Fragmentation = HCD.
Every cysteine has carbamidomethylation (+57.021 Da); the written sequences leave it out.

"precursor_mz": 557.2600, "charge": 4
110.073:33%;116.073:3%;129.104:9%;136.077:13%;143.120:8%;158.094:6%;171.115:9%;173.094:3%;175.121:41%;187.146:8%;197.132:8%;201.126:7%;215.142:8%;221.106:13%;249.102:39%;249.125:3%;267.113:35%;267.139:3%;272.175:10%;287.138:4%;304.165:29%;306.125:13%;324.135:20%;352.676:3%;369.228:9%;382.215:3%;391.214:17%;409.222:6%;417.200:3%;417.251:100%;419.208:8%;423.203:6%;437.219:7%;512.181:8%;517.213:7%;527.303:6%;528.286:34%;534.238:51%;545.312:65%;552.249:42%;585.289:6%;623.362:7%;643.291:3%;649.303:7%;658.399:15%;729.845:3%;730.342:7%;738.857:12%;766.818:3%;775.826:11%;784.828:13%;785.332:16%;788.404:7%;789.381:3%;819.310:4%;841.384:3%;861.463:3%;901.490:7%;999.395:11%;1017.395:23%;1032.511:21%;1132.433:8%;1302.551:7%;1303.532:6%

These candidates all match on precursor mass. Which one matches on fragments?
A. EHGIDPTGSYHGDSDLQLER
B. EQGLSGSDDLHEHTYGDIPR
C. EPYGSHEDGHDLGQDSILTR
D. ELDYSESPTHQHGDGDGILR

A (EHGIDPTGSYHGDSDLQLER).

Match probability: 0.99
Peaks accounted for: [(175.121, "y1"), (304.165, "y2"), (417.251, "y3"), (545.312, "y4"), (658.399, "y5"), (1032.511, "y9"), (585.289, "y10^2"), (738.857, "y13^2"), (789.381, "y14^2"), (267.113, "b2"), (324.135, "b3"), (437.219, "b4"), (552.249, "b5"), (649.303, "b6"), (784.828, "b15^2"), (158.094, "y1-NH3"), (287.138, "y2-NH3"), (527.303, "y4-H2O"), (528.286, "y4-NH3"), (729.845, "y13-H2O^2"), (730.342, "y13-NH3^2"), (249.102, "b2-H2O"), (306.125, "b3-H2O"), (419.208, "b4-H2O"), (534.238, "b5-H2O"), (775.826, "b15-H2O^2"), (143.120, "GI-CO internal"), (171.115, "GI internal"), (423.203, "HGID internal"), (643.291, "PTGSYH internal"), (110.073, "imm(H)"), (136.077, "imm(Y)"), (785.332, "b15^2+i")]